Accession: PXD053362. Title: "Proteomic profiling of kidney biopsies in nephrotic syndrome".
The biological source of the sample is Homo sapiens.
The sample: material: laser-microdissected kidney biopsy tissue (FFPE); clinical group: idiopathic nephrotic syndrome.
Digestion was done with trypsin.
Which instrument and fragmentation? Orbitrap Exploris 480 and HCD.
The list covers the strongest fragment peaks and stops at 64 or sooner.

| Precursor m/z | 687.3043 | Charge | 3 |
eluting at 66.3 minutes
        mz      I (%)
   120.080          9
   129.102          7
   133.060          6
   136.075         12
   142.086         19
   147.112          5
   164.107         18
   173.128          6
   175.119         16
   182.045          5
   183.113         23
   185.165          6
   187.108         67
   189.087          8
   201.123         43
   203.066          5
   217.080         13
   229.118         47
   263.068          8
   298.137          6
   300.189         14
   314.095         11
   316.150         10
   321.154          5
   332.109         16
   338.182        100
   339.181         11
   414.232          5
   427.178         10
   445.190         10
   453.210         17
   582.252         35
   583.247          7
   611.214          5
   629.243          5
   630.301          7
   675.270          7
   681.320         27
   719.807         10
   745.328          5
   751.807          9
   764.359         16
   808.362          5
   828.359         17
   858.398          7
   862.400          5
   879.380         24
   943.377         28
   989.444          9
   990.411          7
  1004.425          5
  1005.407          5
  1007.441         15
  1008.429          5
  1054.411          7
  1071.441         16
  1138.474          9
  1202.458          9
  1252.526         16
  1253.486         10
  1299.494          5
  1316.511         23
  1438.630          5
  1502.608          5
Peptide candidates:
  LDSELK(+58.01)NMQDM(+15.99)VEDYR (confidence 0.75)
Neutral mass: 2058.891 Da
Peak labels: 136.08 -> Y immonium, 175.12 -> y1+, 189.09 -> int SE-CO, 201.12 -> a2+, 203.07 -> int DS, 217.08 -> int SE, 229.12 -> b2+, 263.07 -> int DM(+15.99), 298.14 -> b3-H2O+, 316.15 -> b3+, 321.15 -> y2-NH3+, 332.11 -> int DSE, 338.18 -> y2+, 414.23 -> int LK(+58.01)N, 427.18 -> b4-H2O+, 445.19 -> b4+, 453.21 -> y3+, 582.25 -> y4+, 681.32 -> y5+, 751.81 -> y11++, 764.36 -> y6-CH4SO+, 808.36 -> y12++, 828.36 -> y6+, 879.38 -> y7-CH4SO+, 943.38 -> y7+, 989.44 -> b8+, 1007.44 -> y8-CH4SO+, 1054.41 -> y8-NH3+, 1071.44 -> y8+, 1252.53 -> y10-CH4SO+, 1299.49 -> y10-NH3+, 1316.51 -> y10+, 1438.63 -> y11-CH4SO+, 1502.61 -> y11+